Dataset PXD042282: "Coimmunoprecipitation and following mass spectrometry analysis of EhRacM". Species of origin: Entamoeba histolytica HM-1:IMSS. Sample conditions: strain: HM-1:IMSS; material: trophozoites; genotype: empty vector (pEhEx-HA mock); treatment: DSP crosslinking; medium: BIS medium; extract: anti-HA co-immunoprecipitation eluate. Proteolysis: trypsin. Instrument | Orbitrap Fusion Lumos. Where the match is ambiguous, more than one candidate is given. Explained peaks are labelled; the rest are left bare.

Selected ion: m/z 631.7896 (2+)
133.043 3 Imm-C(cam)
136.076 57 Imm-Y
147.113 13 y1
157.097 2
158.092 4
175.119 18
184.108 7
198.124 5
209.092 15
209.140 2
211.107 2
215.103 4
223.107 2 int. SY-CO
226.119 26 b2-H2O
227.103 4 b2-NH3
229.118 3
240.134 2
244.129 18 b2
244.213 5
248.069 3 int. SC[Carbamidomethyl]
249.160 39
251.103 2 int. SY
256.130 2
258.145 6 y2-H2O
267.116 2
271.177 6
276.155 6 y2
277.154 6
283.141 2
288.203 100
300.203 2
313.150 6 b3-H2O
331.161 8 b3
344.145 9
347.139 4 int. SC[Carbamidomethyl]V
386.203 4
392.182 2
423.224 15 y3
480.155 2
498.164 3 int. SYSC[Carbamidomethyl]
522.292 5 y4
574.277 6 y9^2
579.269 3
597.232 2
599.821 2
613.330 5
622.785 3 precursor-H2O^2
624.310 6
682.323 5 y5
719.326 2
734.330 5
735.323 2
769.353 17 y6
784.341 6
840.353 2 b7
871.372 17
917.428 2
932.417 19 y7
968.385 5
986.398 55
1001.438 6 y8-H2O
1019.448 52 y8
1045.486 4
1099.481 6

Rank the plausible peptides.
DKSYSC[Carbamidomethyl]VFEK
ID confidence: 0.99
Probable second peptide in the scan: YIDSC[Carbamidomethyl]SNFTR, charge 2, m/z 631.78; its peaks: y1 175.119, b2 277.154, b3 392.182, y5 624.310, y6 784.341, y7 871.372, y8 986.398, y9 1099.481